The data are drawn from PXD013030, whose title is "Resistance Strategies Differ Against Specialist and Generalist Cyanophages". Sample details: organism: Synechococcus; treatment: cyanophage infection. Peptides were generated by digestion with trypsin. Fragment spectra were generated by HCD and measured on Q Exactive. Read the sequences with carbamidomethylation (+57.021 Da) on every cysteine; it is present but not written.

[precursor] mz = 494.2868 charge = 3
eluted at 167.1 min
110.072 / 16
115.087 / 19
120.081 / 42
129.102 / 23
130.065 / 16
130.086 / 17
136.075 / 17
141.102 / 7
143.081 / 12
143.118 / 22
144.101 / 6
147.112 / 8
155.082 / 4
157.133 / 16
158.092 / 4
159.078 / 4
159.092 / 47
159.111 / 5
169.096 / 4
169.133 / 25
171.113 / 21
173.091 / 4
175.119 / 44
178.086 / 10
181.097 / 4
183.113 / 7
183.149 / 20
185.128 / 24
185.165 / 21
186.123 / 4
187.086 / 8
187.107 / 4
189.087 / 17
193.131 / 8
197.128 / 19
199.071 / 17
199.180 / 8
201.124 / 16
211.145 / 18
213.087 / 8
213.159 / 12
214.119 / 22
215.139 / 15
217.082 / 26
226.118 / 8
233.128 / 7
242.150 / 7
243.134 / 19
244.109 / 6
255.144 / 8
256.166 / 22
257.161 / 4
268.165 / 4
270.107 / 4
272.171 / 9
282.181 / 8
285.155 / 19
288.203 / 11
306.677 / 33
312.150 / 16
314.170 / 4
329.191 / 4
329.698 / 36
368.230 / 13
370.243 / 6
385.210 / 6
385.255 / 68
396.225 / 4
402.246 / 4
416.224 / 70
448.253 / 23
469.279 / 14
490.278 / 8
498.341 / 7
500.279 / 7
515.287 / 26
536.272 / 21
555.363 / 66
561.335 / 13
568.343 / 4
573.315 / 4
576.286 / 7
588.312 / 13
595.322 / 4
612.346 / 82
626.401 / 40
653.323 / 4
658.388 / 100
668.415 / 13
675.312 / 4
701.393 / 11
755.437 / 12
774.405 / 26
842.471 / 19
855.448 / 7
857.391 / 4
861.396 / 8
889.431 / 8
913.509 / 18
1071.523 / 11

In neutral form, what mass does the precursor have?
1479.839 Da [(m/z − 1.00728) × 3].

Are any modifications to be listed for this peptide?
No.

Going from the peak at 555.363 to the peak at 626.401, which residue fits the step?
Peak-to-peak difference 71.038; matches alanine (A), residue mass 71.037.

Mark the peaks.
  158.09 y1-17
  175.12 y1
  186.12 a3
  193.13 y3^2
  214.12 b3
  242.15 internal-AVA
  256.17 internal-ALA
  257.16 a4
  268.17 internal-GLP
  285.16 b4
  288.20 y2
  368.23 y3-17
  385.26 y3
  448.25 y9-18^2
  469.28 b6
  498.34 y4
  555.36 y5
  568.34 b7
  626.40 y6
  755.44 y7
  842.47 y8
  855.45 b10
  913.51 y9

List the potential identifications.
GGVALAVASEAGLPIR [99%]

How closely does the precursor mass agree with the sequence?
Error in ppm: -1.6 (calculated m/z 494.2876).